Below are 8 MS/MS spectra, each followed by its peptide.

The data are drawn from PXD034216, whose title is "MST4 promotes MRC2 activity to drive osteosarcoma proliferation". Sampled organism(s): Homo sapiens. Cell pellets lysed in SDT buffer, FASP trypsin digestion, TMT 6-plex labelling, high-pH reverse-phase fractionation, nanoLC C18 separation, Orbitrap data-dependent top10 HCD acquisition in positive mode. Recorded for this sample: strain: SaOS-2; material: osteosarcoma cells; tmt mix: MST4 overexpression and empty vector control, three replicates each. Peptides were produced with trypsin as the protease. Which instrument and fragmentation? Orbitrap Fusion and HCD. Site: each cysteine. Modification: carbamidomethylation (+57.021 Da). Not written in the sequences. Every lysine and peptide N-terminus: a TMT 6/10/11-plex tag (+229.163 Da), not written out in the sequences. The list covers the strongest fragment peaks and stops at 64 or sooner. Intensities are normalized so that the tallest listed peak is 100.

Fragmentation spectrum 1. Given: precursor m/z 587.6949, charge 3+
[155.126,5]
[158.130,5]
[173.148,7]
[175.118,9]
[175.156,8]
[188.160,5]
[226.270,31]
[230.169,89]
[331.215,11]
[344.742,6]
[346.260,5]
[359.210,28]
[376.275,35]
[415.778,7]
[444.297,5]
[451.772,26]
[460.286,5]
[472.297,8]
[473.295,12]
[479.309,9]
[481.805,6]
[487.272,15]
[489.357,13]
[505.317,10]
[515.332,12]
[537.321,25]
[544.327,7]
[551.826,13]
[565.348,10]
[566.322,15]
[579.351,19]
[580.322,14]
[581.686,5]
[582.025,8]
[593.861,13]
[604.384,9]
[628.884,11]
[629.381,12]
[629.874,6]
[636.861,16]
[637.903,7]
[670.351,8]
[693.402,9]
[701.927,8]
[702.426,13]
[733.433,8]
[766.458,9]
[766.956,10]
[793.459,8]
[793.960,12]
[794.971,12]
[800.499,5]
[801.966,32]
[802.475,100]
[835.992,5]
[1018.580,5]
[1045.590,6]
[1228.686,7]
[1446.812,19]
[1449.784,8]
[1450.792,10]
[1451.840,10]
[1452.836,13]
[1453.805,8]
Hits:
* EQLKAEVEK (0.99)
Theoretical neutral mass: 1760.0652 Da | From protein: Meiotic nuclear division protein 1 homolog (MND1, Q9BWT6) | Position in protein: 135-143
Fragment assignments:
| m/z | ion |
|---|---|
| 230.17 | cleaved tag |
| 331.22 | a1 |
| 359.21 | b1 |
| 376.28 | y1 |
| 479.31 | b4^2 |
| 487.27 | b2 |
| 505.32 | y2 |
| 579.35 | b6^2 |
| 581.69 | p-H2O^3 |
| 582.03 | p-NH3^3 |
| 604.38 | y3 |
| 628.88 | b7^2 |
| 629.38 | b7^2 13C |
| 637.90 | y7^2 |
| 693.40 | b8^2 |
| 701.93 | y8^2 |
| 702.43 | y8^2 13C |
| 733.43 | y4 |

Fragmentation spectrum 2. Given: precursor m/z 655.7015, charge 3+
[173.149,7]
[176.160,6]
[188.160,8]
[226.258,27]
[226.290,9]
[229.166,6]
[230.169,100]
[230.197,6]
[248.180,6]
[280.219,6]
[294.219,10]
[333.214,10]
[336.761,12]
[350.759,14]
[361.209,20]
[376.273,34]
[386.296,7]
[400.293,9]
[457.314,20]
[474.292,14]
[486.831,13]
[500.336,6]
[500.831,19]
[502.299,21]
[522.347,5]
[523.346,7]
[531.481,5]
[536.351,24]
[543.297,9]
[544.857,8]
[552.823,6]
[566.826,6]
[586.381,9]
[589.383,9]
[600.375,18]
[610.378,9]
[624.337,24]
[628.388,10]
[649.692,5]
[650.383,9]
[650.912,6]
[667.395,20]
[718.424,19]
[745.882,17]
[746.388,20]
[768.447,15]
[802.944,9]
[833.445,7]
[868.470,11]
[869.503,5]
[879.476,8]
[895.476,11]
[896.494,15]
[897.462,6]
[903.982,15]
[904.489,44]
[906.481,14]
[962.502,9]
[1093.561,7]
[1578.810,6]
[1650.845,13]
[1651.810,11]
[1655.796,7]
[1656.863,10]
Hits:
* MLGKDEDENVK (0.99)
Theoretical neutral mass: 1964.0857 Da | From protein: Nucleolar protein 14 (NOP14, P78316) | Position in protein: 297-307
Fragment assignments:
| m/z | ion |
|---|---|
| 230.17 | cleaved tag |
| 333.21 | a1 |
| 361.21 | b1 |
| 376.27 | y1 |
| 474.29 | b2 |
| 502.30 | b5^2 |
| 566.83 | b6^2 |
| 589.38 | y3 |
| 624.34 | b7^2 |
| 649.69 | p-H2O^3 |
| 718.42 | y4 |
| 745.88 | b9^2 |
| 746.39 | b9^2 13C |
| 802.94 | y10^2 |
| 833.45 | y5 |
| 962.50 | y6 |

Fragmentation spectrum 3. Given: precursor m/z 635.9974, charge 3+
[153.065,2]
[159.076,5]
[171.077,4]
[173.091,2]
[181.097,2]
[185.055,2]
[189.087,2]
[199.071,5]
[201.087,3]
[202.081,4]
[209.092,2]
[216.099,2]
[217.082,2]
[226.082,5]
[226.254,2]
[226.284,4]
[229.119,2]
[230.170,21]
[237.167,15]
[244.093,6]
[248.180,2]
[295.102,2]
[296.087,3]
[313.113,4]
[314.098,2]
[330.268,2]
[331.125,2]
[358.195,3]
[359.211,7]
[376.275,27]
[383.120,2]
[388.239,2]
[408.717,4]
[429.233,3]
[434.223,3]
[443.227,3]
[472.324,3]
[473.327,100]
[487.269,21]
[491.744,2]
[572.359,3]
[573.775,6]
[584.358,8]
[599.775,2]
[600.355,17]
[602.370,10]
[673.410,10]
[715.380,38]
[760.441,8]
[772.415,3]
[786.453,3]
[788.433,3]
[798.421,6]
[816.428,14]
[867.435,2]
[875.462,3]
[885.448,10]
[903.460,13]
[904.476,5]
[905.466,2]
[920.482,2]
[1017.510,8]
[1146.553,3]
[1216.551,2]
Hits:
* EQLDTSNESAEPK (0.99)
Theoretical neutral mass: 1904.9733 Da | From protein: Tripartite motif-containing protein 44 (TRIM44, Q96DX7) | Position in protein: 315-327
Fragment assignments:
| m/z | ion |
|---|---|
| 159.08 | internal-SA |
| 171.08 | internal-TS-H2O |
| 173.09 | internal-AE-CO |
| 189.09 | internal-TS |
| 199.07 | internal-DT-H2O |
| 201.09 | internal-AE |
| 202.08 | internal-SN |
| 216.10 | internal-NE-CO |
| 217.08 | internal-DT |
| 226.08 | internal-NE-H2O |
| 229.12 | internal-LD |
| 230.17 | cleaved tag |
| 237.17 | y2^2 |
| 244.09 | internal-NE |
| 313.11 | internal-SNE-H2O |
| 331.13 | internal-SNE |
| 359.21 | b1 |
| 376.28 | y1 |
| 473.33 | y2 |
| 487.27 | b2 |
| 572.36 | a3 |
| 584.36 | y3-H2O |
| 600.36 | b3 |
| 602.37 | y3 |
| 673.41 | y4 |
| 715.38 | b4 |
| 760.44 | y5 |
| 788.43 | a5 |
| 798.42 | b5-H2O |
| 816.43 | b5 |
| 875.46 | a6 |
| 885.45 | b6-H2O |
| 903.46 | b6 |
| 1017.51 | b7 |
| 1146.55 | b8 |
| 1216.55 | b9-NH3 |

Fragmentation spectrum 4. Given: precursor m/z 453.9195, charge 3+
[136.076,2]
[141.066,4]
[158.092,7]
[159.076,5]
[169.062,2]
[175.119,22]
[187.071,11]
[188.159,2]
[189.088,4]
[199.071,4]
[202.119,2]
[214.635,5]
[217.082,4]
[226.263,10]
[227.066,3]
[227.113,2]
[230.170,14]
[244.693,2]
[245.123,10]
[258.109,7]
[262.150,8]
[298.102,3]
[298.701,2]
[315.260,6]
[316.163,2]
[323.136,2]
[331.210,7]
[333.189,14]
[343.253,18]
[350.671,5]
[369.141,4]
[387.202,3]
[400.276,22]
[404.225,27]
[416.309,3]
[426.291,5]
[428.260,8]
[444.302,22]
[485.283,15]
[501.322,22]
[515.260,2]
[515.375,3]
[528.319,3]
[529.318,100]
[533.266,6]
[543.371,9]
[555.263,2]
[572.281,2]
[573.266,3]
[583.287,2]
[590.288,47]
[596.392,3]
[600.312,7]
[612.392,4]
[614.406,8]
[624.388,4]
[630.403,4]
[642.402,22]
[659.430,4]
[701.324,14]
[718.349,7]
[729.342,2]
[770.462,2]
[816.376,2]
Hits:
* LGELQGEAASR (0.99)
Theoretical neutral mass: 1358.7357 Da | From protein: Golgin subfamily A member 3 (GOLGA3, Q08378) | Position in protein: 754-764
Fragment assignments:
| m/z | ion |
|---|---|
| 141.07 | internal-AS-H2O |
| 158.09 | y1-NH3 |
| 159.08 | internal-AS |
| 169.06 | internal-GE-H2O |
| 175.12 | y1 |
| 187.07 | internal-GE |
| 230.17 | cleaved tag |
| 245.12 | y2-NH3 |
| 258.11 | internal-GEA |
| 262.15 | y2 |
| 315.26 | a1 |
| 316.16 | y3-NH3 |
| 333.19 | y3 |
| 343.25 | b1 |
| 350.67 | y7-H2O^2 |
| 387.20 | y4-NH3 |
| 400.28 | b2 |
| 404.23 | y4 |
| 501.32 | a3 |
| 515.26 | y5-H2O |
| 529.32 | b3 |
| 533.27 | y5 |
| 572.28 | y6-H2O |
| 573.27 | y6-NH3 |
| 590.29 | y6 |
| 614.41 | a4 |
| 624.39 | b4-H2O |
| 642.40 | b4 |
| 701.32 | y7-NH3 |
| 718.35 | y7 |
| 770.46 | b5 |

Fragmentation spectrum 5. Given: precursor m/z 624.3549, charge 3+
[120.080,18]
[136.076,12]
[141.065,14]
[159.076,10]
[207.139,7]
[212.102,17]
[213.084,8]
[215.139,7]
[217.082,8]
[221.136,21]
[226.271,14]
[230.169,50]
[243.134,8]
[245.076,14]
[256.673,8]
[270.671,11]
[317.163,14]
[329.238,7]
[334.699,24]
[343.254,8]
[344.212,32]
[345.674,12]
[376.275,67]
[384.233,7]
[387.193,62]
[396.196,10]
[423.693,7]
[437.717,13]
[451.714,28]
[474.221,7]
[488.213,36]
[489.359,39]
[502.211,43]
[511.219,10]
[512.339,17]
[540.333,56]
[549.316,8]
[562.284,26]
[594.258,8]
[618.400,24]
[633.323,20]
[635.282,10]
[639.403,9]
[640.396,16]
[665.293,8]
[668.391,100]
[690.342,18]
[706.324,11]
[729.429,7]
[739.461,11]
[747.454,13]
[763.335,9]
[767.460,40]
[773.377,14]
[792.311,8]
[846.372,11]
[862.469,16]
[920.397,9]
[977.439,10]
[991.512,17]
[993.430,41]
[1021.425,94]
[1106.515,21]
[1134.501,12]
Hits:
* GGPVQVLEDEELK (0.99)
Theoretical neutral mass: 1870.0453 Da | From protein: Methanethiol oxidase (SELENBP1, Q13228) | Position in protein: 358-370
Fragment assignments:
| m/z | ion |
|---|---|
| 230.17 | cleaved tag |
| 344.21 | b2 |
| 376.28 | y1 |
| 489.36 | y2 |
| 512.34 | a4 |
| 540.33 | b4 |
| 618.40 | y3 |
| 640.40 | a5 |
| 668.39 | b5 |
| 729.43 | y4-H2O |
| 739.46 | a6 |
| 767.46 | b6 |
| 862.47 | y5 |
| 991.51 | y6 |

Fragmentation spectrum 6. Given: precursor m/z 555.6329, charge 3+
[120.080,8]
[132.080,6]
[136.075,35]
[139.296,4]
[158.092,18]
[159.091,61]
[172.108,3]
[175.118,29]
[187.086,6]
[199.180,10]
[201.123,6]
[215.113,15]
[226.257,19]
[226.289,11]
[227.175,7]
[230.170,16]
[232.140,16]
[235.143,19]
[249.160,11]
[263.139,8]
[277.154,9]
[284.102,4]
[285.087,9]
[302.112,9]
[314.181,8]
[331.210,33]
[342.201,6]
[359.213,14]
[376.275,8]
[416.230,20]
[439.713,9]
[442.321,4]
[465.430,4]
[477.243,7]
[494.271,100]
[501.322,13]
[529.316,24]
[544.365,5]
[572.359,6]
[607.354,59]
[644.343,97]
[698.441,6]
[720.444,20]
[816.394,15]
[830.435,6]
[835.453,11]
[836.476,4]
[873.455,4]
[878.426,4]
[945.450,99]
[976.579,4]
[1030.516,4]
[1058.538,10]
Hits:
* EGLDWDLIYVGR (0.99)
Theoretical neutral mass: 1663.8773 Da | From protein: Procollagen galactosyltransferase 1 (COLGALT1, Q8NBJ5) | Position in protein: 458-469
Fragment assignments:
| m/z | ion |
|---|---|
| 136.08 | immonium Y |
| 158.09 | y1-NH3 |
| 159.09 | immonium W |
| 175.12 | y1 |
| 199.18 | internal-LI-CO |
| 215.11 | y2-NH3 |
| 227.18 | internal-LI |
| 230.17 | cleaved tag |
| 232.14 | y2 |
| 235.14 | internal-YV-CO |
| 249.16 | internal-IY-CO |
| 263.14 | internal-YV |
| 277.15 | internal-IY |
| 302.11 | internal-DW |
| 314.18 | y3-NH3 |
| 331.21 | y3 |
| 342.20 | internal-DLI |
| 359.21 | b1 |
| 416.23 | b2 |
| 477.24 | y4-NH3 |
| 494.27 | y4 |
| 501.32 | a3 |
| 529.32 | b3 |
| 607.35 | y5 |
| 644.34 | b4 |
| 720.44 | y6 |
| 945.45 | b6 |
| 1058.54 | b7 |

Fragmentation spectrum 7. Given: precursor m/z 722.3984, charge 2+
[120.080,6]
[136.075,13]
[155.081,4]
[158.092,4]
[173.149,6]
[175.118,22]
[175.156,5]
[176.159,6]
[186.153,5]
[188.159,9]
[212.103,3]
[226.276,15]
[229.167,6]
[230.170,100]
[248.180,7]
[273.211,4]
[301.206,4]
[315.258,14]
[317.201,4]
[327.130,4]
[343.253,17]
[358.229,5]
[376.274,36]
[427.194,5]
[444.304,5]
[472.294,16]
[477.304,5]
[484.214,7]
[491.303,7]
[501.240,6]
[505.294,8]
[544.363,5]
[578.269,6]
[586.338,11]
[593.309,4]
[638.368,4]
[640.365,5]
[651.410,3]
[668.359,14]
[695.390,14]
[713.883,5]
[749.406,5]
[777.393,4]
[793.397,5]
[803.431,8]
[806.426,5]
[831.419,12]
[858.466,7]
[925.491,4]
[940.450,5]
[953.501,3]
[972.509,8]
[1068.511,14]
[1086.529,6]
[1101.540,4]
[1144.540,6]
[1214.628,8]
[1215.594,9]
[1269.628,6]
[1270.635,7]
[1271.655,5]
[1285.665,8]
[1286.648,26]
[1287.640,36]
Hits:
* LENYGFDK (0.99)
Theoretical neutral mass: 1442.7811 Da | From protein: PMS1 protein homolog 1 (PMS1, P54277) | Position in protein: 44-51
Fragment assignments:
| m/z | ion |
|---|---|
| 120.08 | immonium F |
| 136.08 | immonium Y |
| 230.17 | cleaved tag |
| 315.26 | a1 |
| 343.25 | b1 |
| 376.27 | y1 |
| 444.30 | a2 |
| 472.29 | b2 |
| 491.30 | y2 |
| 586.34 | b3 |
| 638.37 | y3 |
| 695.39 | y4 |
| 713.88 | p-NH3^2 |
| 749.41 | b4 |
| 806.43 | b5 |
| 858.47 | y5 |
| 925.49 | a6 |
| 953.50 | b6 |
| 972.51 | y6 |
| 1068.51 | b7 |
| 1101.54 | y7 |

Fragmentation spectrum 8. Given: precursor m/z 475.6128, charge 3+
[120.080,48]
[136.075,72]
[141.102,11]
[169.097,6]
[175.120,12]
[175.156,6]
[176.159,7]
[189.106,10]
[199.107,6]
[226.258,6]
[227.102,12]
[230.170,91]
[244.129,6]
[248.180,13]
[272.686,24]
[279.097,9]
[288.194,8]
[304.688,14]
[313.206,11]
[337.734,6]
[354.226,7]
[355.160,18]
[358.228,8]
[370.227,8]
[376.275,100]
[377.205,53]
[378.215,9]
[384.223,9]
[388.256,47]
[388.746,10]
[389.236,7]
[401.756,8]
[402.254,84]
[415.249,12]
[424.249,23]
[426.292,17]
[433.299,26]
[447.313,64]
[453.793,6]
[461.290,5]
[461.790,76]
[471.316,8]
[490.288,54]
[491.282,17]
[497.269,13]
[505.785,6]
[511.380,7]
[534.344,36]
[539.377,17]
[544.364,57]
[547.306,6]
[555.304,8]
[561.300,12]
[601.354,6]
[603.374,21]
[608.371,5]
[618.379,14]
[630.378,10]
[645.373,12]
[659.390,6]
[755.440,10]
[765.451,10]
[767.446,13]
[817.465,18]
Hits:
* M(ox)LIYDPAK (0.99)
Theoretical neutral mass: 1423.8151 Da | From protein: Cyclin-dependent kinase 1 (CDK1, P06493) | Position in protein: 267-274
Fragment assignments:
| m/z | ion |
|---|---|
| 136.08 | immonium Y |
| 230.17 | cleaved tag |
| 272.69 | y3^2 |
| 376.28 | y1 |
| 377.21 | b1 |
| 426.29 | b2-CH4SO |
| 447.31 | y2 |
| 490.29 | b2 |
| 539.38 | b3-CH4SO |
| 544.36 | y3 |
| 603.37 | b3 |
| 659.39 | y4 |
| 817.47 | b5-CH4SO |